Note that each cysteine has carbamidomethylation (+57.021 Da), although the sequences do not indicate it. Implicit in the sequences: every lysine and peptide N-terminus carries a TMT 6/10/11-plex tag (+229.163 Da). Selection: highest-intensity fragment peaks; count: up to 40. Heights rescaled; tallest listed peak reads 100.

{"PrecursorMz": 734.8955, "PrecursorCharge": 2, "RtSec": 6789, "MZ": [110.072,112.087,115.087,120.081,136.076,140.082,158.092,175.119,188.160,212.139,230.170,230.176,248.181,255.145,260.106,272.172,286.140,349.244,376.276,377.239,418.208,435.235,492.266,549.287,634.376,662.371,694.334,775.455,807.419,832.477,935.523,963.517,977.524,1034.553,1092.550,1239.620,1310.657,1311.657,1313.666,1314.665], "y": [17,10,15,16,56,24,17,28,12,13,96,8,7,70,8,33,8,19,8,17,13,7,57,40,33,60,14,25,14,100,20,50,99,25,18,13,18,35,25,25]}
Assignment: FDGILGMAYPR (0.99)
Modified residues: only the fixed ones; Formula: C65[13C]4H106N15[15N]O17S; Calculated monoisotopic mass: 1467.7747 Da; Mass error: +1.2 ppm; Share of listed intensity explained: 81%; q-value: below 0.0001; Source protein: Cathepsin D (CTSD, P07339); Organism: Homo sapiens; Measured neutral mass: 1467.776 Da; Residues the ladder does not order: none
Fragment ions: 112.087 imm R-NH3; 120.081 imm F; 136.076 imm Y; 158.092 y(1)-NH3; 175.119 y(1); 230.170 cleaved tag; 255.145 y(2)-NH3; 260.106 internal GMA; 272.172 y(2); 286.140 internal DGI; 349.244 a(1); 377.239 b(1); 418.208 y(3)-NH3; 435.235 y(3); 492.266 b(2); 549.287 b(3); 634.376 a(4); 662.371 b(4); 694.334 y(6); 775.455 b(5); 807.419 y(7); 832.477 b(6); 935.523 a(7); 963.517 b(7); 977.524 y(9); 1034.553 b(8); 1092.550 y(10)

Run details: Sample origin: Homo sapiens. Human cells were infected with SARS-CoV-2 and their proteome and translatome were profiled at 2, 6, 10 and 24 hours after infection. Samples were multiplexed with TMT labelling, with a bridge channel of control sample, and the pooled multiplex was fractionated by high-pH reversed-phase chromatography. Recorded for this sample: run type: fraction series; material: cells; fraction: 6. The sample was digested using trypsin. The measurements used Q Exactive HF as the mass spectrometer and HCD for fragmentation.